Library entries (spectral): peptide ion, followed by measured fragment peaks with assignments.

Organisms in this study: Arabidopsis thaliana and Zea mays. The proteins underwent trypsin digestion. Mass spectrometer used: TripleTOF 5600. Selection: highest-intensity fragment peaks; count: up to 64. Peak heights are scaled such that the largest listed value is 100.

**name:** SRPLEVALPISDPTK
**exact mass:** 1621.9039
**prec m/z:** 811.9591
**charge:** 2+
     Ion m/z          int          Ion
     129.103            7       y1-H2O
     183.166           12
     199.102           11
     212.152            7
     227.113           22       b2-NH3
     248.161            7           y2
     258.127            7
     298.148           12
     310.138           15
     323.220            7
     327.218           12
     341.219            7
     345.204           15           y3
     345.232           30
     351.207            7
     395.193            7
     454.222           15
     456.246            7
     495.257            7
     501.261            7
     547.259           11           y5
     550.267            7
     583.363           11
     594.316           15
     682.398            7           b6
     691.343            9
     753.419           20           b7
     754.447           12
     757.431           11           y7
     824.461            7
     838.551            7
     844.502            7
     849.480            7       b8-NH3
     866.510           53           b8
     866.563            8
     870.509            7           y8
     949.486            7
     949.562            8
     964.528            7
    1040.612            7          y10
    1041.555           16
    1042.074           12
    1048.662           15
    1049.687           12
    1135.661            8
    1278.684          100
    1278.726           48          b12
    1278.753           59
    1338.381            8
    1379.777            8          y13
    1401.804            7
    1493.844            7
    1622.896           74    precursor
    1670.927           11
    1689.082            7
Match probability: 0.99

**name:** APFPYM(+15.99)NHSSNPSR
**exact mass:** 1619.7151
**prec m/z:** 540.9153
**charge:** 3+
     Ion m/z          int          Ion
     120.086           10
     141.102           20           a2
     169.100           18           b2
     217.149           12
     233.143            8
     246.145            8
     262.064            7
     316.175           15           b3
     342.187            7       y3-NH3
     359.208            8           y3
     435.860            7       y11^3+
     435.903            8
     490.236           17
     499.266           12
     517.236           20       y13^3+
     523.263           11
     603.328           15
     604.314           14
     621.279           19
     621.313           12
     621.806           20
     644.793           13   y11-NH3^2+
     647.321           15           y6
     653.328           12
     653.817           10
     667.386           12
     718.317            8   y12-NH3^2+
     726.876           13
     735.380            6
     767.380           15       y7-NH3
     784.372           11           y7
     882.410           18
     898.388           10           y8
     898.442            6
     899.448            7
     975.380            5
     981.459            5     y9-CH4SO
    1045.459            5           y9
    1126.524            7
    1208.510           15          y10
    1305.572          100          y11
    1452.611           18          y12
Match probability: 0.99